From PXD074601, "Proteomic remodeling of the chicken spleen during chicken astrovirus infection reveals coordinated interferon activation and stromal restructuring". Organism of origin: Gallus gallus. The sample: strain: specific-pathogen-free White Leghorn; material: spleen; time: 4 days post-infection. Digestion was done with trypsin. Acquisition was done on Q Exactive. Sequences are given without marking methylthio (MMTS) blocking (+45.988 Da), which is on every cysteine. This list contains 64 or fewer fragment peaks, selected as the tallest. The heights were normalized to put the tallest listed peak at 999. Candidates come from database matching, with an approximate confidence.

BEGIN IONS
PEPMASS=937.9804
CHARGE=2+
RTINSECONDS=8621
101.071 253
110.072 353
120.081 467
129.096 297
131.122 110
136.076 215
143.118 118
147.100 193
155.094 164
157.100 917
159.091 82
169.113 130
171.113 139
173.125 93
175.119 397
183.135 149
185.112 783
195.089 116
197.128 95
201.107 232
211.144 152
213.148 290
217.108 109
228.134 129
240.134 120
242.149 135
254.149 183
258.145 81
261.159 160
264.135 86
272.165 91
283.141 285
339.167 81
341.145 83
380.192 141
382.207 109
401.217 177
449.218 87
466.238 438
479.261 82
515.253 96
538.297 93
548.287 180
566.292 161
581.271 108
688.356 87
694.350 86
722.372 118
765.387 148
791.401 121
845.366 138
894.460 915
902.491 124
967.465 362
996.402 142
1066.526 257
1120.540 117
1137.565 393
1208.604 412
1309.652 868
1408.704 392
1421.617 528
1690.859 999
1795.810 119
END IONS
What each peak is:
101.071: immonium Q
136.076: immonium Y
143.118: internal-AV-CO
157.100: a2
171.113: internal-AV
175.119: y1
228.134: internal-QV
242.149: internal-AAV
254.149: a3
264.135: b3-H2O
283.141: internal-PGQ
339.167: b4
380.192: internal-PPGQ
382.207: internal-PGQV
449.218: b5-H2O
466.238: y4
479.261: internal-PPGQV
538.297: a6
548.287: b6-H2O
566.292: b6
581.271: y5
694.350: y6
765.387: y7
791.401: b9-H2O
894.460: y18 2+
967.465: y9
1066.526: y10
1120.540: y11-NH3
1137.565: y11
1208.604: y12
1309.652: y13
1408.704: y14
1690.859: y17
Hits:
- SPPGQVTAAVMAAIDAGYR (prob. 90%)
Mods: none | Elemental formula: C81H131N23O26S | Precursor mass error: +5.7 ppm | Share of listed intensity explained: 62% | Backbone bonds with an ion: 14 of 18 | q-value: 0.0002 | Residues the ladder does not order: P3-G4, M11-A12, A16-Y18